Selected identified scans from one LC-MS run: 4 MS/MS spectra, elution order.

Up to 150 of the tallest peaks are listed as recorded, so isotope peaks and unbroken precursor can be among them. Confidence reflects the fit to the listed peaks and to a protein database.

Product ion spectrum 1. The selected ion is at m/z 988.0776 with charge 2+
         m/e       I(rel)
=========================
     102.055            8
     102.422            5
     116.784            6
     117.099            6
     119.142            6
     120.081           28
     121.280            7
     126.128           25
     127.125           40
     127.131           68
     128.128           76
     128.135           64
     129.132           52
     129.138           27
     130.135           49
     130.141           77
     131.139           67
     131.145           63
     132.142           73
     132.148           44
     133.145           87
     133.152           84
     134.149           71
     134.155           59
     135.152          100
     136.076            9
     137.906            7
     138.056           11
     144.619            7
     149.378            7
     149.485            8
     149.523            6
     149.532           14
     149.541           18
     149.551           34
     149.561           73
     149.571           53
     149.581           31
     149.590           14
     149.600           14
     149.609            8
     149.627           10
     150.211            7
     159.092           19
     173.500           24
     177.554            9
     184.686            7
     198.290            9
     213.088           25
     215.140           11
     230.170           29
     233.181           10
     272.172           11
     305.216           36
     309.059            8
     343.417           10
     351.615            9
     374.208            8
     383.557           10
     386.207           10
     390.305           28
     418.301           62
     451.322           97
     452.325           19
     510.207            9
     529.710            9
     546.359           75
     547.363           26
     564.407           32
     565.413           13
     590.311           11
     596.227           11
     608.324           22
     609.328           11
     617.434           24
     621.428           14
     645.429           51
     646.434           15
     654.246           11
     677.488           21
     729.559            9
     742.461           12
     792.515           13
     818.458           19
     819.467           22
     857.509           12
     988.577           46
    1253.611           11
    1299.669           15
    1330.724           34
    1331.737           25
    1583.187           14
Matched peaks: 451.322: y1, 564.407: y2, 677.488: y3, 792.515: y4, 1330.724: y8, 418.301: b1, 546.359: b2, 645.429: b3, 857.509: b5, 390.305: a1, 617.434: a3, 654.246: int. PDYYD, 136.076: Imm-Y, 305.216: cleaved tag, 126.128: reporter ion, 127.125: reporter ion, 127.131: reporter ion, 128.128: reporter ion, 128.135: reporter ion, 129.132: reporter ion, 129.138: reporter ion, 130.135: reporter ion, 130.141: reporter ion, 131.139: reporter ion, 131.145: reporter ion, 132.142: reporter ion, 132.148: reporter ion, 133.145: reporter ion, 133.152: reporter ion, 134.149: reporter ion, 134.155: reporter ion, 135.152: reporter ion, 452.325: y1 iso1, 547.363: b2 iso1, 565.413: y2 iso1, 646.434: b3 iso1, 1331.737: y8 iso1
Best match: (+304.21)-IQVPDYYDIIK(+304.21)
Confidence: 99%
Theoretical neutral mass: 1974.1323 Da | Precursor error: +4.2 ppm | Organism: Mus musculus

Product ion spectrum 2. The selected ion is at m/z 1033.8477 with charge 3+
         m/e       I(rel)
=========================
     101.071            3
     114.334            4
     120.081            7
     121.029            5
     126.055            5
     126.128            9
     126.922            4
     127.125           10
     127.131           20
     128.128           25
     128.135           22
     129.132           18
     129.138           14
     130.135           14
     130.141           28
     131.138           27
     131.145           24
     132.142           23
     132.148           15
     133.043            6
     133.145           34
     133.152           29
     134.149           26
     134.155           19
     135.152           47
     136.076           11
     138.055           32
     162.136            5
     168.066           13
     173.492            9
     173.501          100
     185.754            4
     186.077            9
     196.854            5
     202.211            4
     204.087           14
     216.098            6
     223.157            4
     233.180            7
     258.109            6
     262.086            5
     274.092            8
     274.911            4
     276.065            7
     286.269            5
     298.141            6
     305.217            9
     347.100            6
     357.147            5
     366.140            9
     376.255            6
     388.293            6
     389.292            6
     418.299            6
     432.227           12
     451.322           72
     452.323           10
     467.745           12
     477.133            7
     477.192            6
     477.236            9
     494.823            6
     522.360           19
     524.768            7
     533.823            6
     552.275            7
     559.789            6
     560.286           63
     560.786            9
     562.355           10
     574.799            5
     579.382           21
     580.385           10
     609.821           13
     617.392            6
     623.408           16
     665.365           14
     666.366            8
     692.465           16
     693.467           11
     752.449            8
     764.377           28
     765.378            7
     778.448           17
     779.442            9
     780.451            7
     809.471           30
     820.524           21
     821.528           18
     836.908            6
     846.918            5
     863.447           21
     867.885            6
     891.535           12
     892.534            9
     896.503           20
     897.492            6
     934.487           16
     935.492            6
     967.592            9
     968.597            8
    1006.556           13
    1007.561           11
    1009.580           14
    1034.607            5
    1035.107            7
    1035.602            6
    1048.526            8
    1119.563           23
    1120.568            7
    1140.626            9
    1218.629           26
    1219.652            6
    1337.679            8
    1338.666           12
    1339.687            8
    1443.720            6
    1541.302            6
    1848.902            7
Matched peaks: 451.322: y1, 579.382: y2, 692.465: y3, 820.524: y5, 967.592: y6, 418.299: b1, 665.365: b3, 778.448: b4, 891.535: b5, 1006.556: b6, 562.355: y2-NH3, 258.109: int. EGA, 101.071: Imm-Q, 120.081: Imm-F, 133.043: Imm-C(cam), 136.076: Imm-Y, 305.217: cleaved tag, 126.128: reporter ion, 127.125: reporter ion, 127.131: reporter ion, 128.128: reporter ion, 128.135: reporter ion, 129.132: reporter ion, 129.138: reporter ion, 130.135: reporter ion, 130.141: reporter ion, 131.138: reporter ion, 131.145: reporter ion, 132.142: reporter ion, 132.148: reporter ion, 133.145: reporter ion, 133.152: reporter ion, 134.149: reporter ion, 134.155: reporter ion, 135.152: reporter ion, 452.323: y1 iso1, 580.385: y2 iso1, 666.366: b3 iso1, 693.467: y3 iso1, 821.528: y5 iso1, 892.534: b5 iso1, 968.597: y6 iso1, 1007.561: b6 iso1
Best match: (+304.21)-LC(+57.02)SLLDSEDYNTC(+57.02)EGAFGALQK(+304.21)
Confidence: 99%
Theoretical neutral mass: 3098.5186 Da | Precursor error: +0.9 ppm | Organism: Mus musculus

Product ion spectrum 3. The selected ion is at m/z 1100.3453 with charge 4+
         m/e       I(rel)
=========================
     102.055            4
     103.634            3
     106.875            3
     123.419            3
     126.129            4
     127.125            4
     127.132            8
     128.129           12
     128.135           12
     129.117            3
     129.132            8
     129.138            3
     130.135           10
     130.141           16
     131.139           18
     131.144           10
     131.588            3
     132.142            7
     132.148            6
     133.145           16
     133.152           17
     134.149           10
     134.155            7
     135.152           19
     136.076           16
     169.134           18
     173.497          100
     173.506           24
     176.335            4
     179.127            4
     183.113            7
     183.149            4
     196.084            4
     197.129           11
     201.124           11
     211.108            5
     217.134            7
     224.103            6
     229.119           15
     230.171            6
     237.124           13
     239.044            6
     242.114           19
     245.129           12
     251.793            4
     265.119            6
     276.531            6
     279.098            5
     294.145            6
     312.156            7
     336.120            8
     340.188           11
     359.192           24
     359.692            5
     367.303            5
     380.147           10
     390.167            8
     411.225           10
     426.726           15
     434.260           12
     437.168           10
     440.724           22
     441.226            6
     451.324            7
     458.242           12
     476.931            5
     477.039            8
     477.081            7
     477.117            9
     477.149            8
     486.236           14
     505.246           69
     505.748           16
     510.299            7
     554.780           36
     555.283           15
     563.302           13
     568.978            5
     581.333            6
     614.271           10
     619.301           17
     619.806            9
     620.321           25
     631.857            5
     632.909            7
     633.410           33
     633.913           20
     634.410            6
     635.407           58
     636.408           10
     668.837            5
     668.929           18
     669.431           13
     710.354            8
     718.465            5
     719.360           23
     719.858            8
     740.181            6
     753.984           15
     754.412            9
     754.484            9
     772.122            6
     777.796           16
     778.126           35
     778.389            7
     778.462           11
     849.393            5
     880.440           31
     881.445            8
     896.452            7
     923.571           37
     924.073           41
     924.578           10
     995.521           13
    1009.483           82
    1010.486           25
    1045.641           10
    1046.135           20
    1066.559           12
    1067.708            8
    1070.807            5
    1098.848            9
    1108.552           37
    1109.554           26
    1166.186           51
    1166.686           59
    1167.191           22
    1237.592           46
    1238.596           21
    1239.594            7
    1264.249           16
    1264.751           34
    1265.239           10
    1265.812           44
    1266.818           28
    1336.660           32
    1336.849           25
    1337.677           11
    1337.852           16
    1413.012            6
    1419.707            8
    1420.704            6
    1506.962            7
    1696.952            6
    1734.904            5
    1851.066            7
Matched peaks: 451.324: y1, 635.407: y3, 1067.708: y4, 1265.812: y6, 633.410: y6++, 1336.849: y7, 668.929: y7++, 718.465: y8++, 1506.962: y9, 753.984: y9++, 923.571: y12++, 1045.641: y14++, 1166.186: y17++, 777.796: y17+++, 1264.249: y19++, 434.260: b1, 563.302: b2, 620.321: b3, 880.440: b5, 1009.483: b6, 1108.552: b7, 1237.592: b8, 1336.660: b9, 1419.707: b10-H2O, 169.134: int. VP-CO, 183.113: int. VT-H2O, 197.129: int. VP, 201.124: int. VT, 211.108: int. EV-H2O, 217.134: int. PF-CO, 224.103: int. PGS-H2O, 229.119: int. EV, 237.124: int. TY-CO, 242.114: int. PGS, 245.129: int. PF, 265.119: int. TY, 279.098: int. YD, 336.120: int. YDG, 340.188: int. PLE, 380.147: int. TYD, 390.167: int. PYE, 411.225: int. PLEA, 437.168: int. TYDG, 486.236: int. PGSPF, 581.333: int. PLEAVA, 102.055: Imm-E, 136.076: Imm-Y, 126.129: reporter ion, 127.125: reporter ion, 127.132: reporter ion, 128.129: reporter ion, 128.135: reporter ion, 129.132: reporter ion, 129.138: reporter ion, 130.135: reporter ion, 130.141: reporter ion, 131.139: reporter ion, 131.144: reporter ion, 132.142: reporter ion, 132.148: reporter ion, 133.145: reporter ion, 133.152: reporter ion, 134.149: reporter ion, 134.155: reporter ion, 135.152: reporter ion, 633.913: y6++ iso1, 634.410: y6++ iso2, 636.408: y3 iso1, 669.431: y7++ iso1, 754.484: y9++ iso1, 778.126: y17+++ iso1, 778.462: y17+++ iso2, 881.445: b5 iso1, 924.073: y12++ iso1, 924.578: y12++ iso2, 1010.486: b6 iso1, 1046.135: y14++ iso1, 1109.554: b7 iso1, 1166.686: y17++ iso1, 1167.191: y17++ iso2, 1238.596: b8 iso1, 1239.594: b8 iso2, 1264.751: y19++ iso1, 1266.818: y6 iso1, 1337.852: y7 iso1, 1420.704: b10-H2O iso1
Best match: (+304.21)-EEGPYEVEVTYDGVPVPGSPFPLEAVAPTK(+304.21)PSK(+304.21)
Confidence: 99%
Theoretical neutral mass: 4397.3504 Da | Precursor error: +0.4 ppm | Organism: Mus musculus

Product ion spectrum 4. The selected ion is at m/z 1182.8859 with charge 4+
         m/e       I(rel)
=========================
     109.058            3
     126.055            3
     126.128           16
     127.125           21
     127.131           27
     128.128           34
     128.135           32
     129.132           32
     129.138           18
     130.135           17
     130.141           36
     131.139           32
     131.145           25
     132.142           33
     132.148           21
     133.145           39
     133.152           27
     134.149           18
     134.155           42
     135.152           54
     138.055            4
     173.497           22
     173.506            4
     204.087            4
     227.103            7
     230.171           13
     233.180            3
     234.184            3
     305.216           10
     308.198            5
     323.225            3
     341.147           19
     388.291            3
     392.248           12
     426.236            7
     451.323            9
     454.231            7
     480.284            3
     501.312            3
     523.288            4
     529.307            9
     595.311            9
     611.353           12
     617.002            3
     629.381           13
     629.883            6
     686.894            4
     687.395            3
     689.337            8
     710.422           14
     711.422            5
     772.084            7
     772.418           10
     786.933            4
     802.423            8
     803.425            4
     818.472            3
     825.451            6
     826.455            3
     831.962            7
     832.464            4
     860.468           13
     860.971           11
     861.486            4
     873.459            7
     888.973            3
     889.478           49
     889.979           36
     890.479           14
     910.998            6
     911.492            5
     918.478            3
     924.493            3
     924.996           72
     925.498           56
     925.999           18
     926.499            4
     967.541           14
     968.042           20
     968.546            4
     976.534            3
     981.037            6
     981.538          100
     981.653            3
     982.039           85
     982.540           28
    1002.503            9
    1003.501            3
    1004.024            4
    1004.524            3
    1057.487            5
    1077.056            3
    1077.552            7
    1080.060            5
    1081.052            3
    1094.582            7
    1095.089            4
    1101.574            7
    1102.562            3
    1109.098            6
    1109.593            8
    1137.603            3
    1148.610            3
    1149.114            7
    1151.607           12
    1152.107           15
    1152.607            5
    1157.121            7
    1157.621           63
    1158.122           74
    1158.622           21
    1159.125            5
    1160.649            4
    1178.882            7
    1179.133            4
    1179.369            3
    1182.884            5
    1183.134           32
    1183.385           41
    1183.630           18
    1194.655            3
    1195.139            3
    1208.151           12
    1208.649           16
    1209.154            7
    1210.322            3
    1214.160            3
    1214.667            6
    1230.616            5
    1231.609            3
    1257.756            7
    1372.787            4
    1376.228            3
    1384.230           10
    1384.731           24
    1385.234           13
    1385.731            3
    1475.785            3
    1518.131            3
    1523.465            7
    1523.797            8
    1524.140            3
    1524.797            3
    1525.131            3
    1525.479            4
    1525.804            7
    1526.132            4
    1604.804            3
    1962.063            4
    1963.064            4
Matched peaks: 451.323: y1, 611.353: y2, 710.422: y3, 825.451: y4, 1257.756: y5, 629.381: y5++, 1372.787: y6, 686.894: y6++, 786.933: y8++, 860.468: y9++, 1004.024: y12++, 1109.098: y14++, 1157.621: y15++, 772.084: y15+++, 1214.160: y16++, 1384.230: y19++, 392.248: b1, 529.307: b2, 689.337: b3, 802.423: b4, 873.459: b5, 1002.503: b6, 1101.574: b7, 1230.616: b8, 831.962: b9++, 889.478: b10++, 924.996: b11++, 617.002: b11+++, 1962.063: b12, 981.538: b12++, 1094.582: b14++, 1151.607: b15++, 1208.151: b16++, 1148.610: y15-H2O++, 1149.114: y15-NH3++, 501.312: a2, 1182.884: prec++++, 227.103: int. PE, 308.198: int. LPP, 341.147: int. PEN, 454.231: int. IPEN, 480.284: int. PPLTA, 595.311: int. PPLTAD, 305.216: cleaved tag, 126.128: reporter ion, 127.125: reporter ion, 127.131: reporter ion, 128.128: reporter ion, 128.135: reporter ion, 129.132: reporter ion, 129.138: reporter ion, 130.135: reporter ion, 130.141: reporter ion, 131.139: reporter ion, 131.145: reporter ion, 132.142: reporter ion, 132.148: reporter ion, 133.145: reporter ion, 133.152: reporter ion, 134.149: reporter ion, 134.155: reporter ion, 135.152: reporter ion, 629.883: y5++ iso1, 687.395: y6++ iso1, 711.422: y3 iso1, 772.418: y15+++ iso1, 803.425: b4 iso1, 826.455: y4 iso1, 832.464: b9++ iso1, 860.971: y9++ iso1, 889.979: b10++ iso1, 890.479: b10++ iso2, 925.498: b11++ iso1, 925.999: b11++ iso2, 926.499: b11++ iso3, 982.039: b12++ iso1, 982.540: b12++ iso2, 1003.501: b6 iso1, 1004.524: y12++ iso1, 1095.089: b14++ iso1, 1109.593: y14++ iso1, 1152.107: b15++ iso1, 1152.607: b15++ iso2, 1158.122: y15++ iso1, 1158.622: y15++ iso2, 1159.125: y15++ iso3, 1208.649: b16++ iso1, 1209.154: b16++ iso2, 1214.667: y16++ iso1, 1231.609: b8 iso1, 1384.731: y19++ iso1, 1385.234: y19++ iso2, 1385.731: y19++ iso3, 1963.064: b12 iso1
Best match: (+304.21)-SHC(+57.02)IAEVEK(+304.21)DAIPENLPPLTADFAEDK(+304.21)DVC(+57.02)K(+304.21)
Confidence: 99%
Theoretical neutral mass: 4727.4933 Da | Precursor error: +4.5 ppm | Organism: Bos taurus

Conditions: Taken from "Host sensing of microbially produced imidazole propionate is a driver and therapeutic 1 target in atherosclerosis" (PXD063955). Sample species: Mus musculus. Cleavage enzyme: trypsin. Note that the data were acquired on Orbitrap Fusion with HCD fragmentation.